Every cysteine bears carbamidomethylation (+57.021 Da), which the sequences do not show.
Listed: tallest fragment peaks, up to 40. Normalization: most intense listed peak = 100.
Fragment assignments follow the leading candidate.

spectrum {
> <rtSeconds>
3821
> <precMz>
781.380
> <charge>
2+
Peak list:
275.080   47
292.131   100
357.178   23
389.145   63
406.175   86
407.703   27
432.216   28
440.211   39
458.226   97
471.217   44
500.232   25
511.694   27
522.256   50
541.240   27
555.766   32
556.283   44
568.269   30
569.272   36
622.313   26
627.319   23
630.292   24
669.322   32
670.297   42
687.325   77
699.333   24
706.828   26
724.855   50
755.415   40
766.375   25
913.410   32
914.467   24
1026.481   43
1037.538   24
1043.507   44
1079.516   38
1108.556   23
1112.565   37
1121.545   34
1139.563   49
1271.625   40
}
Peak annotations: 292.131 y2, 458.226 b4, 406.175 y3, 687.325 b6, 389.145 y3-NH3, 1139.563 b10-NH3, 275.080 int(NC), 471.217 int(NELN), 1043.507 b9, 1026.481 b9-NH3, 670.297 b6-NH3, 440.211 b4-H2O, 669.322 b6-H2O, 568.269 b5-H2O, 630.292 y5-H2O, 914.467 b8, 357.178 int(LDQ)
What it could be:
1) QTLDQTLNELNCI	99%
PTMs: only the fixed ones
Chemical formula: C64H108N18O25S
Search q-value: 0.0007
Protein: Tropomyosin alpha-4 chain (TPM4, P67936)
Location: 236-248
Species: Homo sapiens
Observed mass: 1560.745 Da
Cleavage: one end was not made by the enzyme
Residues the ladder does not order: Q1-D4, Q5-T6, L7-N8, C12-I13

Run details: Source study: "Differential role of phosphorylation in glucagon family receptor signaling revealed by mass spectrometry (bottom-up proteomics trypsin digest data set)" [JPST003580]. The sample originates from Homo sapiens. Conditions of this sample: strain: FreeStyle 293-F; material: cells; treatment: glucagon (1-29); dose: 1 µM; time: 10 min. Proteins were proteolysed with trypsin.